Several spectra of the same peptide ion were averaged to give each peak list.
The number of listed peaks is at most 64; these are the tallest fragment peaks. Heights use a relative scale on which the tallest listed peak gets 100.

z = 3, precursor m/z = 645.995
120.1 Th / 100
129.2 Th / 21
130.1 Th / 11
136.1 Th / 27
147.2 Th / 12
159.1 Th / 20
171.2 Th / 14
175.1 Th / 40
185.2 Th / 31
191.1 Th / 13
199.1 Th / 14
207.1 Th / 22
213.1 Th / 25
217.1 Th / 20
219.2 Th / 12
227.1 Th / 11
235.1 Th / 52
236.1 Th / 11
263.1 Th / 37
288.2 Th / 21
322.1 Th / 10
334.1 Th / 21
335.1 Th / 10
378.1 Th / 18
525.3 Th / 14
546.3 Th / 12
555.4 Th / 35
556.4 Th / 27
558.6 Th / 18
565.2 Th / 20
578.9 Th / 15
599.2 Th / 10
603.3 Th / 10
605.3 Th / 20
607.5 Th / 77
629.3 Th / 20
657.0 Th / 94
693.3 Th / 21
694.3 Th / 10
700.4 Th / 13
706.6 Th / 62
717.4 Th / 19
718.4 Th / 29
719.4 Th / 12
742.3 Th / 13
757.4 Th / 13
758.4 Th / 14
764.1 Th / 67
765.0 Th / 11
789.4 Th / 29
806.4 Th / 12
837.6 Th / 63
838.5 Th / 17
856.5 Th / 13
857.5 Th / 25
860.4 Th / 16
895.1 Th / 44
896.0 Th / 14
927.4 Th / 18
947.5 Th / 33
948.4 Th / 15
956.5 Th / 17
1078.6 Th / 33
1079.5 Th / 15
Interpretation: FDFDVVGHYSRPEVLR
Confidence: near certain, 99%
Lower-ranked matches: -
Chemical formula: C89H130N24O25; Calculated mass: 1934.9639 Da; Residues the ladder does not order: H8-Y9, S10-V14
Peak identities:
  120.1 F immonium
  657.0 y11²⁺
  607.5 y10²⁺
  764.1 y13²⁺
  837.6 y14²⁺
  706.6 y12²⁺
  235.1 a2
  895.1 y15²⁺
  175.1 y1
  263.1 b2
  136.1 Y immonium
  288.2 y2
  578.9 y9²⁺
  525.3 b4
  856.5 y7

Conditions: Species sampled: Zea mays. Peptide fragmentation: HCD. Expect fragment mass errors of up to 0.5 m/z.